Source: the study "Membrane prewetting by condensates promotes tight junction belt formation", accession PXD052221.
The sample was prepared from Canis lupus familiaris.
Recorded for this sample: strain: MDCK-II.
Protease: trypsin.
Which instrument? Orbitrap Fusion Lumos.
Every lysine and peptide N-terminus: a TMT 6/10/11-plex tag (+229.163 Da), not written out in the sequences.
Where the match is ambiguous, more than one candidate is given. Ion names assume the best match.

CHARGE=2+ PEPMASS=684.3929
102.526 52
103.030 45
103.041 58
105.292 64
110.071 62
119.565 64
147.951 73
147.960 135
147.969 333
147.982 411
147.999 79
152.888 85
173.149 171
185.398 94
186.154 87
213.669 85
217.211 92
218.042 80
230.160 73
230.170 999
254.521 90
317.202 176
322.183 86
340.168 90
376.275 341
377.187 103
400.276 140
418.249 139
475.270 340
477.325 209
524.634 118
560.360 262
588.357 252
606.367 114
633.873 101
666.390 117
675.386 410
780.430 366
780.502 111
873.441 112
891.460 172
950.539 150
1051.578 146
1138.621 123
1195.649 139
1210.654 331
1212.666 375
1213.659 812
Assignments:
  376.275 y1
  477.325 y2
  606.367 y3
  780.430 y5
  950.539 y7
  1051.578 y8
  317.202 b1
  418.249 b2
  475.270 b3
  588.357 b4
  675.386 b5
  891.460 b7
  873.441 b7-H2O
  560.360 a4
  230.170 whole tag
Best candidate: STGISSETK [very strong, 99%]
Elemental formula: C52[13C]8H104N12[15N]2O21
Theoretical neutral mass: 1366.7710 Da
Backbone bonds with an ion: 8 of 8
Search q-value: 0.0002
Species: Canis lupus
Order not fixed by the main ion series: none